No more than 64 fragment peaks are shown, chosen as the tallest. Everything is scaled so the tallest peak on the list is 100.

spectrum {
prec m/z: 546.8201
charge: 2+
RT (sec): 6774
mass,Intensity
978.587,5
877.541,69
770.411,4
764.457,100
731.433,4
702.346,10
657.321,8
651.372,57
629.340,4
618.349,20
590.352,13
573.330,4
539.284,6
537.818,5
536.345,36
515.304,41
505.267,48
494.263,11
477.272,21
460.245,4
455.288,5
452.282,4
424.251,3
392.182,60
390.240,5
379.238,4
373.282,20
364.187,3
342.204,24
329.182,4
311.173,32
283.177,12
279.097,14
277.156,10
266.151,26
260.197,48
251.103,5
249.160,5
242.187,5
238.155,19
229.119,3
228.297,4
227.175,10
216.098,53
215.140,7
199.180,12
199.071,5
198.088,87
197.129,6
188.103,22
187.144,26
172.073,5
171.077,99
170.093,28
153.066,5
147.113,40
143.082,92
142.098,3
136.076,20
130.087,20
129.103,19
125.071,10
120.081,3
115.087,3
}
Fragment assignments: 129.103: y1-H2O, 130.087: y1-NH3, 136.076: imm Y, 147.113: y1, 187.144: TL-CO internal, 188.103: a2, 197.129: TL-H2O internal, 198.088: b2-H2O, 199.180: LL-CO internal, 215.140: TL internal, 216.098: b2, 227.175: LL internal, 229.119: LD internal, 242.187: y2-H2O, 249.160: YL-CO internal, 251.103: DY-CO internal, 260.197: y2, 277.156: YL internal, 279.097: DY internal, 311.173: b3-H2O, 329.182: b3, 342.204: LLD internal, 373.282: y3, 390.240: YLL internal, 392.182: LDY internal, 505.267: LLDY internal, 536.345: y4, 537.818: precursor-H2O^2, 539.284: b5-H2O, 651.372: y5, 702.346: b6-H2O, 764.457: y6, 877.541: y7, 978.587: y8
Peptide: [+57.0215]-GTLLDYLLK
Probability: 85%
Also possible: none
Modified residues: carbamidomethylation on the N-terminus; Formula: C51H85N11O15; Calculated mass: 1091.6227 Da; Bond coverage: 8 of 8; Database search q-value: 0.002

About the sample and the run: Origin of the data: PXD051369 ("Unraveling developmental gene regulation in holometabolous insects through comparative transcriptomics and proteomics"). The sample derives from Bombyx mori. Sample conditions: material: whole animal; time: pupa, day 3 post-pupation; stage: pupa. Digestion was done with trypsin. How were the spectra acquired? On Orbitrap Exploris 480, using HCD.